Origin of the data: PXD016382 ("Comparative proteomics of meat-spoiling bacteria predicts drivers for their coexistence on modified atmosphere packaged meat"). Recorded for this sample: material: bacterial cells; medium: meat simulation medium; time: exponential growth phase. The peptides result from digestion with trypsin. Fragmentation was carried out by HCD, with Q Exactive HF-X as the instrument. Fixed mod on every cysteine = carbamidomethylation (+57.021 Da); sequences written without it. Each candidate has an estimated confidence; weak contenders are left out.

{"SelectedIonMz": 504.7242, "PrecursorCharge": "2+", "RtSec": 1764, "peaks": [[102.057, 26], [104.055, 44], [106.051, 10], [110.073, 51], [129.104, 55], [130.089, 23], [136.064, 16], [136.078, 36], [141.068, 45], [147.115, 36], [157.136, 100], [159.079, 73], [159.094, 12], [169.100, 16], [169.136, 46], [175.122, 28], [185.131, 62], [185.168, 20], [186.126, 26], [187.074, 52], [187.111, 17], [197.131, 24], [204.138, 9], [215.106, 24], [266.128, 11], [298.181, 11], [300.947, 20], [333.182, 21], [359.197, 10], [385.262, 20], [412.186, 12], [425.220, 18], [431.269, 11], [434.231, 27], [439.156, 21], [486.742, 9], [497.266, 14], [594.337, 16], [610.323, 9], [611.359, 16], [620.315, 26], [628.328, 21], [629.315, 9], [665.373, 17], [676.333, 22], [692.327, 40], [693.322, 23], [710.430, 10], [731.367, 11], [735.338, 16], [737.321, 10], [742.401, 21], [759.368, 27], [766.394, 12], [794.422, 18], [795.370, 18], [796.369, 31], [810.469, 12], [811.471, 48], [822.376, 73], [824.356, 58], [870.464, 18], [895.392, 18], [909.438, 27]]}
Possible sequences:
- GESDWTGEK (0.99)
Elemental formula: C42H61N11O18 | Error: +14.1 ppm | Matched intensity: 26% | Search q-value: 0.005 | Protein's organism: Brochothrix thermosphacta | Order not shown by the fragments: G1-E2, G7-E8
Explained peaks: 147.12 = y1, 333.18 = y3, 434.23 = y4, 620.32 = y5, 735.34 = y6, 822.38 = y7, 187.07 = b2, 129.10 = y1-H2O, 130.09 = y1-NH3, 159.08 = a2, 102.06 = Imm-E, 159.09 = Imm-W